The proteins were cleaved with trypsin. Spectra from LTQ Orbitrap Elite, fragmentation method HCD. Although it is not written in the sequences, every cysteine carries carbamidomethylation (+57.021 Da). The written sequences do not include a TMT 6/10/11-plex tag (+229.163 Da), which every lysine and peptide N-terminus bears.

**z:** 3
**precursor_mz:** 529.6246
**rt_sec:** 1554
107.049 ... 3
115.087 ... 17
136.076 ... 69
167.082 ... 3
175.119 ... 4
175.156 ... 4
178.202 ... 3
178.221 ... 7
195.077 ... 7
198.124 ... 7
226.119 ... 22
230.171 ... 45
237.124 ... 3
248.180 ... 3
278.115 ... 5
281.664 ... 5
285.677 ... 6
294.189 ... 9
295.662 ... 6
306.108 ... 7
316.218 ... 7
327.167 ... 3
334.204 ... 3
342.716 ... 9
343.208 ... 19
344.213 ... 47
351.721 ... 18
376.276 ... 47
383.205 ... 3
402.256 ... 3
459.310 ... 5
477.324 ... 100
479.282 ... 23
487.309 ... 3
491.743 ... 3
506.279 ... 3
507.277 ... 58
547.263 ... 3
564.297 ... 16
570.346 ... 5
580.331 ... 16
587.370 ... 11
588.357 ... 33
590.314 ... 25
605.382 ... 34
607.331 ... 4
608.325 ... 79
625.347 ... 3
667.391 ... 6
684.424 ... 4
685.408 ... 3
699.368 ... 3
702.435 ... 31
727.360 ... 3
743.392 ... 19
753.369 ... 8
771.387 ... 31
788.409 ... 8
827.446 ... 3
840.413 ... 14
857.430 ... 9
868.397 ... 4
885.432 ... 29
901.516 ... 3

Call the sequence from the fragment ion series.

Charge 3+ and m/z 529.6246 put the neutral mass of the precursor at 1585.852 Da.

Series: y; read from: C-terminus; start: water plus a proton (19.018):
y1 376.276: +357.258 = K(+229.16)
y2 477.324: +101.048 = T
y3 605.382: +128.058 = Q
y4 702.435: +97.053 = P
From the final y ion to the whole peptide (MH+): 884.42 = a gap that this step does not resolve

b ions: N-terminus first, starting mass one proton (1.007):
b1 344.213: +343.206 = N with the terminal +229.16
b2 507.277: +163.064 = Y
b3 608.325: +101.048 = T
b4 771.387: +163.062 = Y
b5 885.432: +114.045 = N

The peptide assignment is NYTYNPQTK, for which the calculated mass is 1585.851 Da.

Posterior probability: 99%
Ion assignments: 136.076 (imm. Y) | 198.124 (PQ-CO internal) | 226.119 (PQ internal) | 230.171 (cleaved tag) | 278.115 (YN internal) | 294.189 (y3-H2O++) | 316.218 (a1) | 327.167 (PQT internal) | 342.716 (y4-H2O++) | 343.208 (y4-NH3++) | 344.213 (b1) | 351.721 (y4++) | 376.276 (y1) | 459.310 (y2-H2O) | 477.324 (y2) | 479.282 (a2) | 507.277 (b2) | 580.331 (a3) | 587.370 (y3-H2O) | 588.357 (y3-NH3) | 590.314 (b3-H2O) | 605.382 (y3) | 608.325 (b3) | 684.424 (y4-H2O) | 685.408 (y4-NH3) | 702.435 (y4) | 743.392 (a4) | 771.387 (b4) | 868.397 (b5-NH3) | 885.432 (b5)